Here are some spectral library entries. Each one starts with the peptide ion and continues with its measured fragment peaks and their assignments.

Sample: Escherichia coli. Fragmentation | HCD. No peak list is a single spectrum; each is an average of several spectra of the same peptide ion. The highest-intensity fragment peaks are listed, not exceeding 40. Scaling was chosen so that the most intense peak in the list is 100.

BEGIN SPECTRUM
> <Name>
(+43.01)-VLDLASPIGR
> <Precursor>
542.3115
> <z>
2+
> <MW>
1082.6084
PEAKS
[86.098,67%] imm L/I
[102.056,4%]
[110.072,3%]
[115.087,81%] a1
[120.081,13%]
[129.103,8%]
[136.076,5%]
[143.082,100%] b1
[147.113,6%]
[155.082,3%]
[157.134,9%] internal-LA-CO
[171.150,6%]
[175.120,17%] y1
[183.150,21%] internal-PI-CO
[185.129,8%] internal-LA
[185.166,16%]
[197.129,4%]
[201.124,11%] internal-LD-CO
[211.145,15%] internal-PI
[213.161,9%]
[215.140,7%]
[229.119,15%] internal-LD
[232.142,7%] y2
[256.167,22%] b2
[300.158,6%] internal-DLA
[328.188,23%]
[342.204,7%] internal-LDL
[371.194,50%] b3
[425.253,10%] y4-NH3
[442.279,33%] y4
[456.282,4%] a4
[484.279,11%] b4
[512.288,4%] y5-NH3
[529.312,68%] y5
[582.338,6%] y6-H2O
[600.349,96%] y6
[713.434,47%] y7
[810.449,5%] y8-H2O
[828.461,64%] y8
[941.545,30%] y9
END SPECTRUM
Assignment confidence: 99%

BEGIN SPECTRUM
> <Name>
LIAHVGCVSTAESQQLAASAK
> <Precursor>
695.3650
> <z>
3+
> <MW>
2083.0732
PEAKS
[147.113,25%] y1
[173.128,22%]
[187.108,20%]
[199.180,45%] a2
[200.103,30%]
[202.082,100%]
[227.175,25%] b2
[233.165,23%]
[261.158,21%]
[305.182,28%] y3
[372.225,26%]
[376.219,38%] y4
[422.206,21%]
[435.273,20%] b4
[447.257,48%] y5
[473.253,18%]
[534.339,22%] b5
[537.231,29%]
[545.740,32%]
[560.340,33%] y6
[665.329,17%]
[667.341,16%]
[667.844,21%]
[688.399,28%] y7
[713.394,30%]
[736.366,24%]
[740.876,15%]
[741.379,22%]
[793.440,31%] b8
[849.449,18%]
[850.448,19%]
[862.458,20%] b9-H2O
[903.490,34%] y9
[922.380,21%]
[963.512,19%] b10-H2O
[993.417,16%]
[1032.530,24%] y10
[1057.534,17%]
[1090.474,90%]
[1128.567,29%]
END SPECTRUM
Assignment confidence: 99%

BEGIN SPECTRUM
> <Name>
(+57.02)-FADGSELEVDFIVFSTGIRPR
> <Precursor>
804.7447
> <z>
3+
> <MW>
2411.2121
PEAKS
[175.122,7%] y1
[177.104,100%] a1
[203.120,6%]
[213.161,2%] internal-IV
[215.141,2%]
[229.120,2%] internal-EV
[231.115,6%]
[248.141,53%] a2
[272.175,5%] y2
[276.137,12%] b2
[341.220,2%] y6-H2O++
[346.143,6%]
[391.158,5%] b3
[591.312,4%]
[627.309,4%]
[646.881,14%] y11++
[719.370,3%]
[753.928,3%] y13++
[769.437,2%] y7-NH3
[818.450,8%] y14++
[874.994,6%] y15++
[916.506,4%] y8-NH3
[933.524,3%] y8
[939.514,3%] y16++
[940.024,4%] y16++ isotope
[966.511,2%]
[969.511,3%]
[983.022,2%] y17++
[983.538,5%] y17++ isotope
[1011.545,12%] y18++
[1015.571,4%] y9-NH3
[1032.596,3%] y9
[1060.545,3%] y19-NH3++
[1069.060,23%] y19++
[1070.549,4%]
[1104.584,9%] y20++
[1105.570,6%]
[1275.721,2%] y11-NH3
[1292.746,2%] y11
[1390.745,2%] y12-NH3
END SPECTRUM
Assignment confidence: 99%

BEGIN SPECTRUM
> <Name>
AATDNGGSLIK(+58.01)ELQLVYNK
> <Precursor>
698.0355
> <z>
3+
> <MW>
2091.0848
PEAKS
[145.097,13%] internal-AT-CO
[147.112,23%] y1
[159.091,15%]
[171.076,20%]
[171.112,15%]
[173.092,15%] internal-AT
[175.119,22%]
[185.128,11%]
[186.123,19%]
[189.087,24%] internal-TD-CO
[199.071,14%] internal-TD-H2O
[199.108,15%]
[201.123,31%] internal-SL
[215.139,12%]
[217.081,34%] internal-TD
[226.118,22%] b3-H2O
[229.117,21%]
[244.129,37%] b3
[249.123,14%]
[261.157,100%] y2
[424.218,75%] y3
[523.287,29%] y4
[596.337,17%]
[636.372,23%] y5
[668.351,13%]
[692.365,15%] p-NH3+++
[764.430,20%] y6
[781.450,21%]
[809.959,42%]
[823.451,13%]
[858.965,14%] y15-NH3++
[867.473,90%] y15++
[877.515,21%] y7
[916.481,13%] b17++
[924.986,59%] y16++
[975.511,33%] y17++
[1006.554,33%] y8
[1098.575,12%]
[1191.672,34%]
[1304.765,16%]
END SPECTRUM
Assignment confidence: 99%